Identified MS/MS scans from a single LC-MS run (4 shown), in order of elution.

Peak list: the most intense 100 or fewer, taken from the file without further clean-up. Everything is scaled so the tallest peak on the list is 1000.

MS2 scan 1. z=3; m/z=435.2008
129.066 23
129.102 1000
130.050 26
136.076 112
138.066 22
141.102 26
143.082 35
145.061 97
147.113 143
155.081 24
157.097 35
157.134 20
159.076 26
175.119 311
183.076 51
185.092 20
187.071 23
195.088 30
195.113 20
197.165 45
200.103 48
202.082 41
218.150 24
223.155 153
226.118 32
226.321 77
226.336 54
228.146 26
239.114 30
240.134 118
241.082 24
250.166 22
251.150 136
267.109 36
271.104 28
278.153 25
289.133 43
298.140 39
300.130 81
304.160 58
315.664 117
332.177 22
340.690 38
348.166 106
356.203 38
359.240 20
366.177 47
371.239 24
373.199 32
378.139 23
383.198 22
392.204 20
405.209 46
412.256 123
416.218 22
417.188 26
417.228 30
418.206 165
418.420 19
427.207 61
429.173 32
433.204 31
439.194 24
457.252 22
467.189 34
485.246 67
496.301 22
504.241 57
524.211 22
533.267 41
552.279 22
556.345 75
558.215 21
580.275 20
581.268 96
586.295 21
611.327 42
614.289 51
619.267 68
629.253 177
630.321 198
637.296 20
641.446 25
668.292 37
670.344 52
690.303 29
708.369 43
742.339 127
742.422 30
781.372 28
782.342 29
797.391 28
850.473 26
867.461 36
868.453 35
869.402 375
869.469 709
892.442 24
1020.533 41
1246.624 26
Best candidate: RAQEEADAEER, probability 90%
Interpreted peaks: 175.12: y1, 228.15: b2, 304.16: y2, 356.20: b3, 433.20: y3, 457.25: a4, 485.25: b4, 504.24: y4, 586.30: a5, 614.29: b5, 619.27: y5, 668.29: b6-NH3, 690.30: y6, 782.34: b7-H2O

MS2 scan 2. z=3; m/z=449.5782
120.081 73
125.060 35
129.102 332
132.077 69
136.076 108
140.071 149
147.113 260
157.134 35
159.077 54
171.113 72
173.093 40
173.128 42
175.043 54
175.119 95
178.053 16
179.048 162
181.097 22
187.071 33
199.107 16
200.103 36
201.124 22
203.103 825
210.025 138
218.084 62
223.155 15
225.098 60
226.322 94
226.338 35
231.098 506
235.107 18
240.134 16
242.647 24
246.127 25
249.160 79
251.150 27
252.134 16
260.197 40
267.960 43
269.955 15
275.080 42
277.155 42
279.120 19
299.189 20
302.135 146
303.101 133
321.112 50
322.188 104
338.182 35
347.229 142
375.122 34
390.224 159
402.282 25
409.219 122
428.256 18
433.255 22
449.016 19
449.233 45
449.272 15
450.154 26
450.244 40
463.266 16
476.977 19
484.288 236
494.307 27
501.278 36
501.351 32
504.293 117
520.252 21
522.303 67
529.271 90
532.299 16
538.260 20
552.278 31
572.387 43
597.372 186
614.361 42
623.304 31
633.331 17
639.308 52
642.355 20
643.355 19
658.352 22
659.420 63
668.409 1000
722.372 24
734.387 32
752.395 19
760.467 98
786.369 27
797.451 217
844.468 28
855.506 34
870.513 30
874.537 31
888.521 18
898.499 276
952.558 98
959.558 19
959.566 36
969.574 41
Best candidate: NC(cam)IAQTSAVVKR, probability 90%
Interpreted peaks: 175.12: y1, 275.08: b2, 402.28: y3, 501.35: y4, 572.39: y5, 659.42: y6, 760.47: y7, 870.51: y8-H2O, 888.52: y8, 959.57: y9

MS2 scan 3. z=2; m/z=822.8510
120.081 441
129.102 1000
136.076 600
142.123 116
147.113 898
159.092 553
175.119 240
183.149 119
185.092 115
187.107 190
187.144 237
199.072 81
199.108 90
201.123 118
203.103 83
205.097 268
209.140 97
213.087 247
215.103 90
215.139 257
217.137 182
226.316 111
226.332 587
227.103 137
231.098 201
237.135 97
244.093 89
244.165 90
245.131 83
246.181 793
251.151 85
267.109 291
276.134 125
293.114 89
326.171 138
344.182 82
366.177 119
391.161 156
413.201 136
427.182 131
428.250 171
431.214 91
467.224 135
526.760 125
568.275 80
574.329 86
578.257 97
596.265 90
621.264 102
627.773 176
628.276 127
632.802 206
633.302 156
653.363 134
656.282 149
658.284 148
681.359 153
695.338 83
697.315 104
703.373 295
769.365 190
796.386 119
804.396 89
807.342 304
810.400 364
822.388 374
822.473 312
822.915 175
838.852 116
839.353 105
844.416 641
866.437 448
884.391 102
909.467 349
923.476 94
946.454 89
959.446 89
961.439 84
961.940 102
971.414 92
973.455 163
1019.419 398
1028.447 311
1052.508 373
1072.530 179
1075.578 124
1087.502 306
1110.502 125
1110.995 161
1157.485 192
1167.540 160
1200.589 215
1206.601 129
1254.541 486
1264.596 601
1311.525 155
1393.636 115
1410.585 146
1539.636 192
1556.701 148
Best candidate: FGADPEGSDLSFSC(cam)R, probability 90%
Interpreted peaks: 120.08: imm(F), 175.12: y1, 205.10: b2, 276.13: b3, 391.16: b4, 627.77: y11^2, 628.28: y11^2+i, 656.28: y5, 769.37: y6, 884.39: y7, 1028.45: y9, 1157.49: y10, 1254.54: y11
Probably co-isolated: LTESLHEVYEPDWYGREDVK/3 at m/z 822.39, with 147.11: y1, 215.14: b2, 246.18: y2, 344.18: b3, 431.21: b4, 681.36: b6, 703.37: y6, 810.40: b7, 866.44: y7, 909.47: b8, 1052.51: y8, 1072.53: b9, 1167.54: y9, 1264.60: y10, 1393.64: y11, 1556.70: y12

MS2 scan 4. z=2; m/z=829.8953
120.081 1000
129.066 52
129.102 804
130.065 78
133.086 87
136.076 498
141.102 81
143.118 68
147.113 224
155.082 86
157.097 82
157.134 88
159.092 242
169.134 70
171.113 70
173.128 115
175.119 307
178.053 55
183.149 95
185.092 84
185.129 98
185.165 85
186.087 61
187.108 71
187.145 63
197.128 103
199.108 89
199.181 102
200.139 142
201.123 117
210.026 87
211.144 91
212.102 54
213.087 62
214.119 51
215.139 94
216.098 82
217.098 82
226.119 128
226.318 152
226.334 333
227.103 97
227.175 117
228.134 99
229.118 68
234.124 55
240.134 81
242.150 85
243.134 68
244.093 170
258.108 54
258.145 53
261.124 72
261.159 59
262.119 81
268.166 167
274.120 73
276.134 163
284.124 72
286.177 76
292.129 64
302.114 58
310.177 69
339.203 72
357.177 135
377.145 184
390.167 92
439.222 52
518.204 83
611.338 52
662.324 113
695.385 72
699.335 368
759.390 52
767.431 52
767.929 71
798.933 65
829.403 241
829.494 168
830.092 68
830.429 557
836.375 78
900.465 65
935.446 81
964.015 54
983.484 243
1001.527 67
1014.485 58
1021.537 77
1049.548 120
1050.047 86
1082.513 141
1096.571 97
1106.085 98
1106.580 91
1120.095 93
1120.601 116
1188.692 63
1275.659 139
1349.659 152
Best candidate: FNDWLGNLPYEYK, probability 99%
Interpreted peaks: 120.08: imm(F), 129.10: y1-H2O, 136.08: imm(Y), 147.11: y1, 159.09: imm(W), 234.12: a2, 262.12: b2, 310.18: y2, 377.15: b3, 390.17: int(PYE), 439.22: y3, 699.34: y5, 983.48: y8, 1096.57: y9
Probably co-isolated: TLDRETIATYQLFVETTDASGR/3 at m/z 829.75, with 175.12: y1, 215.14: b2, 836.38: y8, 935.45: y9, 1001.53: b9, 1082.51: y10

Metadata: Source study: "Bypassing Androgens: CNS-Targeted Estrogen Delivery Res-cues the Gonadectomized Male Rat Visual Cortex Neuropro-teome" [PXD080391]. Organism: Rattus norvegicus. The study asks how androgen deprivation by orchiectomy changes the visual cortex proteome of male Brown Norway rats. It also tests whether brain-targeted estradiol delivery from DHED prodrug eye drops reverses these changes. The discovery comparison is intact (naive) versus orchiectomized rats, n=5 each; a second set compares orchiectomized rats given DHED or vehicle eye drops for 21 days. Recorded for this sample: strain: Brown Norway; material: visual cortex; treatment: orchiectomy. Enzyme used for proteolysis: trypsin. Data were collected on Orbitrap Exploris 480.